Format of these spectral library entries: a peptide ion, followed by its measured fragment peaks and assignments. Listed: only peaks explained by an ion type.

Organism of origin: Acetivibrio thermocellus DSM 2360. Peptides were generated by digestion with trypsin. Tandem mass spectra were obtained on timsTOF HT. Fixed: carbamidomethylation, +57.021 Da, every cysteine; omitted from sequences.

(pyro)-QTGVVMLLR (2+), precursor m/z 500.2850
270.109,8 = b3
341.182,54 = a4
369.177,19 = b4
401.286,29 = y3
468.245,5 = b5
515.301,4 = y4-17
532.328,100 = y4
631.397,84 = y5
730.469,3 = y6
787.490,4 = y7
How sure: near certain

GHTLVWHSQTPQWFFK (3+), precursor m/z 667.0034
195.090,5 = b2
294.178,7 = y2
391.208,16 = b4-18
407.215,5 = b7-18^2+
416.216,15 = b7^2+
441.248,10 = y3
459.734,7 = b8^2+
508.287,9 = b5
514.756,9 = b9-18^2+
523.760,13 = b9^2+
565.272,8 = b10-18^2+
574.286,5 = b10^2+
627.326,11 = y4
661.002,54 = p-18^3+
661.336,100 = p-17^3+
676.359,6 = b6-18
677.837,9 = b12-18^2+
686.845,13 = b12^2+
694.370,8 = b6
737.363,4 = y11-18^2+
771.378,8 = b13-17^2+
779.888,14 = b13^2+
795.901,7 = y12^2+
835.425,5 = y6-17
852.437,41 = y6
902.964,49 = y14^2+
903.462,69 = y14^2+ isotope
926.943,8 = b15^2+
953.490,12 = y7
954.486,13 = y7 isotope
1081.531,6 = y8
1168.570,8 = y9
How sure: near certain

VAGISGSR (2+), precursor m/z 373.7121
228.134,4 = b3
245.123,5 = y2-17
302.145,4 = y3-17
319.173,7 = y3
329.184,2 = internal AGIS
389.179,5 = y4-17
406.204,58 = y4
501.274,3 = y5-18
502.256,1 = y5-17
519.287,11 = y5
558.297,5 = y6-18
559.283,2 = y6-17
576.310,100 = y6
629.339,1 = y7-18
647.346,84 = y7
How sure: near certain